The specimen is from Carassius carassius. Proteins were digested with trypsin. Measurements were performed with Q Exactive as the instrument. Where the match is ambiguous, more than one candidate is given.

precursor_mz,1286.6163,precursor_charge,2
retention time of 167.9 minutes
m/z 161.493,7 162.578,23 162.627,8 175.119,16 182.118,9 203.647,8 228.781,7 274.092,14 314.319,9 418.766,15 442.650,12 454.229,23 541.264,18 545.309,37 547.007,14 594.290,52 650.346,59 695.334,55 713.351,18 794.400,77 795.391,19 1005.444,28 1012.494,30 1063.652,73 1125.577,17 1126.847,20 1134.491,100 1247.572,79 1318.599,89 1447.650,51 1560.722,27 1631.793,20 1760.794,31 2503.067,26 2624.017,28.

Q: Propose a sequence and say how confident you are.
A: (pyro)-QTLQSATVEAIEAIETDEDGEAIR (almost certain)

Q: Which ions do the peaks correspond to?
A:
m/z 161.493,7[n/a] 162.578,23[n/a] 162.627,8[n/a] 175.119,16[y1] 182.118,9[n/a] 203.647,8[n/a] 228.781,7[n/a] 274.092,14[n/a] 314.319,9[n/a] 418.766,15[n/a] 442.650,12[n/a] 454.229,23[b4] 541.264,18[b5] 545.309,37[y5] 547.007,14[n/a] 594.290,52[b6-18] 650.346,59[n/a] 695.334,55[b7-18] 713.351,18[b7] 794.400,77[b8-18] 795.391,19[b8-17] 1005.444,28[y9] 1012.494,30[b10] 1063.652,73[n/a] 1125.577,17[b11] 1126.847,20[n/a] 1134.491,100[y10] 1247.572,79[y11] 1318.599,89[y12] 1447.650,51[y13] 1560.722,27[y14] 1631.793,20[y15] 1760.794,31[y16] 2503.067,26[n/a] 2624.017,28[n/a].

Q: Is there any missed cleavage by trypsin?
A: Zero missed sites.

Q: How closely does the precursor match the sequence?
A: Compared with the calculated m/z (1286.6167), the error amounts to -0.3 ppm.

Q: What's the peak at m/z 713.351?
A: m/z 713.351 represents b7, namely the first 7 residues (QTLQSAT), charge 1+.

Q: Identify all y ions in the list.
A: y1, y5, y9, y10, y11, y12, y13, y14, y15 and y16.